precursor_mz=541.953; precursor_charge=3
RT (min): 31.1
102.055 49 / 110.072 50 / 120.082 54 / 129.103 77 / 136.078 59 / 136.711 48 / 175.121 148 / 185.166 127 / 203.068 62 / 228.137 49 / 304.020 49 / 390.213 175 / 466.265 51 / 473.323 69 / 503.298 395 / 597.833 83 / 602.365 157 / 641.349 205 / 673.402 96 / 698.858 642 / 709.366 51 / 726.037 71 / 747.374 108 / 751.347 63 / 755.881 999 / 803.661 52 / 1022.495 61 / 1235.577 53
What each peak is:
  175.12 y1
  203.07 int DS
  228.14 b2
  390.21 y3
  503.30 y4
  597.83 y11(2+)
  602.37 y5
  641.35 y12(2+)
  673.40 y6
  698.86 y13(2+)
  747.37 y14-17(2+)
  755.88 y14(2+)
  1022.50 b10
Assignment: INDSSLVEAAVLSQR, carrying a sodium ion in place of a proton (+21.982 Da) at an undetermined site (prob. 0.90)
Observed mass: 1622.837 Da

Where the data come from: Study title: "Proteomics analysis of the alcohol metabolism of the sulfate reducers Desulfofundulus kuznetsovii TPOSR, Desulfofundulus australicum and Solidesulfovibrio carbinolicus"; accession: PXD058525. Conditions of this sample: material: cells; genotype: wild type; treatment: electron donor: ethanol; dose: 20 mM; medium: sulfate basal medium with cobalt and vitamin B12; time: mid-exponential phase. Digested with trypsin. These are HCD spectra acquired on Orbitrap Exploris 480.